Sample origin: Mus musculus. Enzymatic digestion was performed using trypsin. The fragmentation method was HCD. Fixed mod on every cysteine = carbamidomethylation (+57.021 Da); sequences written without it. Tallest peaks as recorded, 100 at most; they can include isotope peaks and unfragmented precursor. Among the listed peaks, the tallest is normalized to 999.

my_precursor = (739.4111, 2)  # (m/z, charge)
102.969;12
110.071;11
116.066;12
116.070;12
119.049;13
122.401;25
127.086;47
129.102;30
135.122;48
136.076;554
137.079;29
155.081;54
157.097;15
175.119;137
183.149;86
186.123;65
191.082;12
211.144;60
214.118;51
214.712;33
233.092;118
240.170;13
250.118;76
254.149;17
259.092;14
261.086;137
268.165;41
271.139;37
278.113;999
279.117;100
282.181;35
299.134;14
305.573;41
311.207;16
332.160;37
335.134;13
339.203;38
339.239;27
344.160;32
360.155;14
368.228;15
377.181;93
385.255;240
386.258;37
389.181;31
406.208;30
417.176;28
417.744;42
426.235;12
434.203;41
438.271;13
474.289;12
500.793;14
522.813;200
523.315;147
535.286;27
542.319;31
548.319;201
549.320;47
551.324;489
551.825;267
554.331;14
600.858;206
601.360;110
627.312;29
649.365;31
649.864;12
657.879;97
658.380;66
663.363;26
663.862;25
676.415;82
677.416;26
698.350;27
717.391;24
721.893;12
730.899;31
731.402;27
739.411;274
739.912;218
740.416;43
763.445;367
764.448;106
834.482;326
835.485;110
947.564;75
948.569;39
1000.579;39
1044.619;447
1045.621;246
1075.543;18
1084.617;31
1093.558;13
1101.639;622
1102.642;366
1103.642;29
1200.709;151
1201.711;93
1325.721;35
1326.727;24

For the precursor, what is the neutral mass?
That works out to 1476.808 Da: (m/z − 1.00728) × 2.

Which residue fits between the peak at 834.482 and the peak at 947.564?
The spacing comes out at 113.082. That corresponds to leucine or isoleucine (L/I), residue mass 113.084.

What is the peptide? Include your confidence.
YNVGPLASKYPLR [0.99]

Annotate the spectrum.
175.119 y1, 385.255 y3, 548.319 y4, 676.415 y5, 763.445 y6, 834.482 y7, 417.744 y7^2, 947.564 y8, 474.289 y8^2, 1044.619 y9, 522.813 y9^2, 1101.639 y10, 551.324 y10^2, 1200.709 y11, 600.858 y11^2, 657.879 y12^2, 278.113 b2, 377.181 b3, 434.203 b4, 1093.558 b10, 368.228 y3-NH3, 1084.617 y10-NH3, 542.319 y10-H2O^2, 649.365 y12-NH3^2, 261.086 b2-NH3, 360.155 b3-NH3, 417.176 b4-NH3, 627.312 b6-NH3, 698.350 b7-NH3, 250.118 a2, 406.208 a4, 730.899 precursor-NH3^2, 739.411 precursor^2, 127.086 int(GP-CO), 129.102 int(VG-CO), 155.081 int(GP), 157.097 int(VG), 183.149 int(PL-CO), 186.123 int(NV-CO), 211.144 int(PL), 214.118 int(NV), 254.149 int(VGP), 268.165 int(GPL), 271.139 int(NVG), 282.181 int(PLA), 339.203 int(GPLA), 136.076 imm. Y, 137.079 imm. Y+i, 279.117 b2+i, 386.258 y3+i, 523.315 y9^2+i, 549.320 y4+i, 551.825 y10^2+i, 601.360 y11^2+i, 649.864 y12-NH3^2+i, 658.380 y12^2+i, 677.416 y5+i, 731.402 precursor-NH3^2+i, 739.912 precursor^2+i, 740.416 precursor^2+2i, 764.448 y6+i, 835.485 y7+i, 948.569 y8+i, 1045.621 y9+i, 1102.642 y10+i, 1103.642 y10+2i, 1201.711 y11+i

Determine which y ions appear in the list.
y1, y3, y4, y5, y6, y7, y8, y9, y10, y11 and y12.

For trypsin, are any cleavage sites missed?
1, on the C-terminal side of K9.